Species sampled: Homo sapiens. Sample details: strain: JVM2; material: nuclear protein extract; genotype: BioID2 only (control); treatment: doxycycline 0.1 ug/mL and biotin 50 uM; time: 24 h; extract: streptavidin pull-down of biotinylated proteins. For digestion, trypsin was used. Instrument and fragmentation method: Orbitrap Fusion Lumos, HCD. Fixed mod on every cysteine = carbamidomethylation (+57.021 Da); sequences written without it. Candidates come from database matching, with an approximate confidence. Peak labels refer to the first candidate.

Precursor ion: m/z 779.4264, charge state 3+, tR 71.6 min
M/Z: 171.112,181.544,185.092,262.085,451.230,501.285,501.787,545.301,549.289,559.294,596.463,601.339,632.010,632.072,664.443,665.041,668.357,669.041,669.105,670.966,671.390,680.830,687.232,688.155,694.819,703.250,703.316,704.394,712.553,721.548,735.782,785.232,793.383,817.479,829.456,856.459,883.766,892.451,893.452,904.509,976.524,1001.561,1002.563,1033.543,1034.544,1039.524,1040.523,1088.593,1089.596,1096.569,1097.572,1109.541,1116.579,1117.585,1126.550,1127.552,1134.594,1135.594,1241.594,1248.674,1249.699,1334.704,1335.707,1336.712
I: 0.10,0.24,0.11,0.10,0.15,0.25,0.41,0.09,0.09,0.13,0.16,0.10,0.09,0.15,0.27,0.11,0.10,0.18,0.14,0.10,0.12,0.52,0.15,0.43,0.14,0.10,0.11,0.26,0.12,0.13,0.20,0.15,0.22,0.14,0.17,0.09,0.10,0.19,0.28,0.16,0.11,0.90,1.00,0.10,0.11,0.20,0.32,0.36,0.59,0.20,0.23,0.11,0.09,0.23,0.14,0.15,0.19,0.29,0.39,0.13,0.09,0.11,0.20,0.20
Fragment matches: no ion series assigned
Putative IDs: no confident match
Neutral mass: 2335.257 Da